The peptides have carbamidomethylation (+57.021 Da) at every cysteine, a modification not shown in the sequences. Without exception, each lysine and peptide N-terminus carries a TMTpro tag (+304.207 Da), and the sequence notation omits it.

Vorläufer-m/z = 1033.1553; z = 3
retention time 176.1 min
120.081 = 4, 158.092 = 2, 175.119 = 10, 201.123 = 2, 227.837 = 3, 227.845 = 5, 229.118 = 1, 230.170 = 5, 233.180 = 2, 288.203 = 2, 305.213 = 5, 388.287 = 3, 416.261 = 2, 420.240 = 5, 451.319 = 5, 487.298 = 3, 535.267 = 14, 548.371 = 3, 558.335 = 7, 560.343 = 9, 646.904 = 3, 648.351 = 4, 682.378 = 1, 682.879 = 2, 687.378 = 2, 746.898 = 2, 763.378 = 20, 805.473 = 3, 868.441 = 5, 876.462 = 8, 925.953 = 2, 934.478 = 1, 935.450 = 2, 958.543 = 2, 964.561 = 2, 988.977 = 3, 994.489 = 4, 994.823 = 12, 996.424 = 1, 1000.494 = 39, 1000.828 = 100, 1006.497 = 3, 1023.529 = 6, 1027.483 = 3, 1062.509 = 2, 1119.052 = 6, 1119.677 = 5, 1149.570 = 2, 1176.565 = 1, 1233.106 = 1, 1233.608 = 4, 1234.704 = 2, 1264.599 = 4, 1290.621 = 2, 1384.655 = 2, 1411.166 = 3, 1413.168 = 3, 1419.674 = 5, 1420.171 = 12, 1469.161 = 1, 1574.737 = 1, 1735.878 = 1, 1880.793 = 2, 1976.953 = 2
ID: DDIDLFGS[Phospho]DNEEEDKEAAQLR
Confidence: confident, 99%
Alternatives: n/a
PTMs: phosphorylation on S8 | Molecular formula: C115[13C]14H204N29[15N]4O52P | Theoretical neutral mass: 3096.4422 Da | Backbone bonds with an ion: 18 of 20 | Protein: Elongation factor 1-delta (EEF1D, P29692) | Position in protein: 155-175 | Taxon: Homo sapiens | Precursor neutral mass: 3096.444 Da | Cleavage: one end was not made by the enzyme | Residues the ladder does not order: G7-S8, N10-E11
Fragment assignments:
1000.828: precursor-98^3 iso1
1000.494: precursor-98^3
763.378: b4
535.267: b2
175.119: y1
560.343: y7^2
876.462: b5
558.335: y5
1023.529: b6
1119.052: y17-98^2
868.441: y12^2
420.240: b1
1119.677: y7
305.213: whole tag
120.081: F immonium
648.351: b3
1233.608: y19-98^2 iso1
1264.599: b9-98
988.977: y15-98^2
1027.483: precursor-17^3
487.298: y4
288.203: y2
416.261: y3
687.378: y6
746.898: y10^2
201.123: int. DI-28
1976.953: y15-98
158.092: y1-17
1234.704: y8
925.953: y13^2
1149.570: b8-98
1880.793: b14-98
1062.509: y16-98^2
1290.621: y20-98^2
682.879: y9^2 iso1
1735.878: y12
682.378: y9^2
1176.565: y18-98^2
229.118: int. DI
1233.106: y19-98^2

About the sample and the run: This one is from Homo sapiens. Recorded for this sample: method: TMTpro 18-plex, Orbitrap HCD MS2. The protein sample was treated with trypsin for digestion. Fragmentation technique: HCD.